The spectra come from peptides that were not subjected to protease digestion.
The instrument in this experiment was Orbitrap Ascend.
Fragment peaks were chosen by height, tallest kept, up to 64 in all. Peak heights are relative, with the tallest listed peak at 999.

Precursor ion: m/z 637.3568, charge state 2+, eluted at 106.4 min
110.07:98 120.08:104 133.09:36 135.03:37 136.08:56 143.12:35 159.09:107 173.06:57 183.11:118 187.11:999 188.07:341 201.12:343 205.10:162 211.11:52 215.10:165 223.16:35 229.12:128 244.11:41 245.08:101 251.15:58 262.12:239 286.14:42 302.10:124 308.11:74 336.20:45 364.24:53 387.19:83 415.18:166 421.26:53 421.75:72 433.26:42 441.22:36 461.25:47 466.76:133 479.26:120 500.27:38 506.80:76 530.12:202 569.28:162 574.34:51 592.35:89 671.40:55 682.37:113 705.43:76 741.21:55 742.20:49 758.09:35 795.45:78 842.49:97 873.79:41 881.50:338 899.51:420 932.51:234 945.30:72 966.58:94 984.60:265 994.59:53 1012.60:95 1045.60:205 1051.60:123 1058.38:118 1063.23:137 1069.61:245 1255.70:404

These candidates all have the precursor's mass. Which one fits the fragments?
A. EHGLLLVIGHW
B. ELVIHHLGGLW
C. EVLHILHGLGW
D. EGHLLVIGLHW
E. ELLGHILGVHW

C, that is, EVLHILHGLGW.

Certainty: secure
Identified fragments:
899.51,b8
201.12,a2
881.50,b8-H2O
984.60,a9
1069.61,b10
262.12,y2
932.51,y8
1045.60,y9
569.28,y5
205.10,y1
466.76,y8^2+
229.12,b2
1051.60,b10-H2O
479.26,b4
682.37,y6
159.09,immonium W
110.07,immonium H
842.49,b7
1012.60,b9
592.35,b5
795.45,y7
506.80,b9^2+
705.43,b6
421.75,b7^2+
251.15,internal-LH
364.24,internal-LHI
994.59,b9-H2O
421.26,internal-ILHG
211.11,b2-H2O
574.34,b5-H2O
461.25,b4-H2O
244.11,y2-H2O
223.16,internal-LH-CO